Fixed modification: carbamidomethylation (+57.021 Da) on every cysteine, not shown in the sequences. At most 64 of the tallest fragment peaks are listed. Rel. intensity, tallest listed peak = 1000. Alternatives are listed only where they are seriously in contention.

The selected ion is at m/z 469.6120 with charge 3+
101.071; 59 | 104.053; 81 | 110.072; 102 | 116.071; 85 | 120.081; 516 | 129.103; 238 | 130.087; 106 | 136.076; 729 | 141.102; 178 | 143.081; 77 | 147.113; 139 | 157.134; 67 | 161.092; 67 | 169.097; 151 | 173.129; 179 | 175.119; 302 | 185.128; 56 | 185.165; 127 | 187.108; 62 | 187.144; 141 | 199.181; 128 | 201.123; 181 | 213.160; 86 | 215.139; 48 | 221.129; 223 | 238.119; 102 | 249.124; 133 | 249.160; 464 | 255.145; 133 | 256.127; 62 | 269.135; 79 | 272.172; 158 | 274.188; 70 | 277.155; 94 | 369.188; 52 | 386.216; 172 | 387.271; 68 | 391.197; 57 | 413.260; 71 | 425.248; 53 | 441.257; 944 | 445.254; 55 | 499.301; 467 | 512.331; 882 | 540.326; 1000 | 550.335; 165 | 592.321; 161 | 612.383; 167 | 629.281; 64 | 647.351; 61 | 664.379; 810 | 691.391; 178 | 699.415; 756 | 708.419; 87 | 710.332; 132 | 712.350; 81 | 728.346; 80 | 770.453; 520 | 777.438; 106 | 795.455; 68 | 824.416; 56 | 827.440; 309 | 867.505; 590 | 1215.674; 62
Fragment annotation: 175.119 y1 +R; 272.172 y2 +P; 386.216 y3 +N; 499.301 y4 +L; 612.383 y5 +L; 699.415 y6 +S; 770.453 y7 +A; 867.505 y8 +P; 441.257 b4; 540.326 b5 +V; 708.419 b7 +PA; 795.455 b8 +S; 255.145 y2-17; 369.188 y3-17; 425.248 y8-18^2; 120.081 b2-17^2; 691.391 b7-17; 777.438 b8-18; 413.260 a4; 512.331 a5; 141.102 int. PA-28; 169.097 int. PA; 173.129 int. SL-28; 201.123 int. SL; 238.119 int. PAS-18; 256.127 int. PAS
Peptide call: RVANVPASLLNPR
Est. probability: 0.99
Modified residues: none | Formula: C61H107N21O17 | Theoretical neutral mass: 1405.8154 Da | Error: -0.9 ppm | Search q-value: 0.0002 | Protein: phosphoenolpyruvate carboxykinase (ATP) (28H13.455, Q586V2) | Species: Trypanosoma brucei | Precursor neutral mass: 1405.814 Da | Order not shown by the fragments: R1-N4

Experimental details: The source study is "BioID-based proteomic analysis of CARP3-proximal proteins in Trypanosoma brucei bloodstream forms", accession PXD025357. The sample material stems from Trypanosoma brucei. Sample conditions: material: cells; time: bloodstream form. The peptides come from proteins digested with trypsin. Acquired on Q Exactive. Fragment peaks have been charge-reduced to 1+ wherever their charge could be determined.